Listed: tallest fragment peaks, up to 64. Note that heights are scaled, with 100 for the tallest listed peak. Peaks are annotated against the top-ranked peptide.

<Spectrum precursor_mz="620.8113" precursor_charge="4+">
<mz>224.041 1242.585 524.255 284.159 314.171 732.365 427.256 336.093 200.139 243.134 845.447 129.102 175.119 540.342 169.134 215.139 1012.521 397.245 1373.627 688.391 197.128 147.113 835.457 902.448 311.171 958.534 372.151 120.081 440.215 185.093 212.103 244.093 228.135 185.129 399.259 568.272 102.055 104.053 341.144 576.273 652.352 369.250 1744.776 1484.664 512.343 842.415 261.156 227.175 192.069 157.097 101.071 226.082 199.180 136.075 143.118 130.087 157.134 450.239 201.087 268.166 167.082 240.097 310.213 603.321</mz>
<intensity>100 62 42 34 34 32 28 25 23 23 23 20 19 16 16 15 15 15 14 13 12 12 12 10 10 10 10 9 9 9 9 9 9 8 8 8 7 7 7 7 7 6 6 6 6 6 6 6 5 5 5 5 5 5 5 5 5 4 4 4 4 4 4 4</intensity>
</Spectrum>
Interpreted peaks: 175.119 is y1 +R | 524.255 is y4 +PHD | 652.352 is y5 +K | 902.448 is y7 +SY | 1242.585 is y10 +PNE | 1373.627 is y11 +M | 1744.776 is y14 +NEQ | 243.134 is b2 +IE | 314.171 is b3 +A | 427.256 is b4 +L | 540.342 is b5 +L | 1484.664 is y12-NH3 | 215.139 is a2 | 399.259 is a4 | 512.343 is a5 | 310.213 is int LPV | 311.171 is int PVN | 341.144 is int PNE | 372.151 is int NEQ | 440.215 is int PVNE | 568.272 is int PVNEQ | 101.071 is imm. Q | 102.055 is imm. E | 104.053 is imm. M | 136.075 is imm. Y
Interpretation: IEALLPVNEQMPNESYKPHDR
Confidence: very high
Modified residues: none; Calculated mass: 2479.2166 Da; Explained intensity: 42%; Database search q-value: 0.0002; Neutral mass: 2479.216 Da

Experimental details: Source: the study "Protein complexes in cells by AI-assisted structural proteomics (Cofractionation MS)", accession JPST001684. The sample was sourced from Bacillus subtilis subsp. subtilis str. 168. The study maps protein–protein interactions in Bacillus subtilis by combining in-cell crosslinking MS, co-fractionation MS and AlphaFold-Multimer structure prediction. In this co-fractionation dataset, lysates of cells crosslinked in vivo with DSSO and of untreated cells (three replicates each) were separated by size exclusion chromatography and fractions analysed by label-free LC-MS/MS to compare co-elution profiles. Sample conditions: strain: 168. Proteins were cut into peptides with trypsin. Note that the instrument was Q Exactive.